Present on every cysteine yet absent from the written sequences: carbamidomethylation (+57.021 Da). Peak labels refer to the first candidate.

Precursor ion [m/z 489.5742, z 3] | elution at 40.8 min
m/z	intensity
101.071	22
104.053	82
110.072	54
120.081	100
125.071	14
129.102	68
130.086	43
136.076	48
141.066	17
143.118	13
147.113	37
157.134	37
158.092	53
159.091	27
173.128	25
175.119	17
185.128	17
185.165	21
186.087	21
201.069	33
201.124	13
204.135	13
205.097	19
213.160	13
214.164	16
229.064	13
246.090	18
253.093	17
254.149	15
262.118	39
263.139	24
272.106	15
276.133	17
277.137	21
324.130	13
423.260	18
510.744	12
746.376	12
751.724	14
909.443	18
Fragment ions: 147.113 [y1 +K] | 423.260 [y3 +YL] | 746.376 [y6 +AHD] | 909.443 [y7 +Y] | 246.090 [b2 +MN] | 129.102 [y1-H2O] | 130.086 [y1-NH3] | 510.744 [y8-NH3^2] | 229.064 [b2-NH3] | 324.130 [int. AHD] | 101.071 [immonium Q] | 104.053 [immonium M] | 110.072 [immonium H] | 136.076 [immonium Y]
Putative peptide: MNALQYAHDYLK - 0.90
PTMs: none
Calculated mass: 1465.7024 Da
Precursor error: -1.1 ppm
Share of listed intensity explained: 42%
Cleavages seen: 5 of 11
Measured neutral mass: 1465.701 Da

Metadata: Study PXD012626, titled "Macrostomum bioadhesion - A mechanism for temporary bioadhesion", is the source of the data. Sample from Macrostomum lignano. Sample conditions: strain: DV1. Protease used: trypsin. Instrument used: Q Exactive. Fragmentation used: HCD.